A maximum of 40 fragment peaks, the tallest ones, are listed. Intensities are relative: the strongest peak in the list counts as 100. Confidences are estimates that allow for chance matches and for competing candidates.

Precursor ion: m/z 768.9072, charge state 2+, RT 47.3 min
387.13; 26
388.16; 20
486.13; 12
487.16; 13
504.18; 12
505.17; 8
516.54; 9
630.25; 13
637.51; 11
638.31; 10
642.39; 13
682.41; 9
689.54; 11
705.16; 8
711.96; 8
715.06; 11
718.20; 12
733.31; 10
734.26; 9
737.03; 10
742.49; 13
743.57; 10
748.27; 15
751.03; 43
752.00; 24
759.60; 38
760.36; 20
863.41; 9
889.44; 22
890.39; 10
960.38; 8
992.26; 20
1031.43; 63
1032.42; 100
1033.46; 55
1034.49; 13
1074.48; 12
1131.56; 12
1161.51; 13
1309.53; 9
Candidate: YVLSNASC[+57.0215]PVTVVK (confidence 0.99)
Modified residues: carbamidomethylation on C8; Elemental formula: C68H113N17O21S; Calculated mass: 1535.8018 Da; Precursor error: -1.2 ppm; Measured neutral mass: 1535.800 Da; Peptide ends: one end was not made by the enzyme; Residues the ladder does not order: Y1-L3, S7-C8, V10-K14
Annotation: b6-H2O = 630.25, y6 = 642.39, b7-NH3 = 718.20, p-H2O²⁺ = 759.60, y8 = 889.44, y8+i = 890.39, y9 = 960.38, b9 = 992.26, y10 = 1074.48, y11 = 1161.51

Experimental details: The digestion used trypsin. Peptides were fragmented with CID. Expect fragment mass errors of up to 0.5 m/z.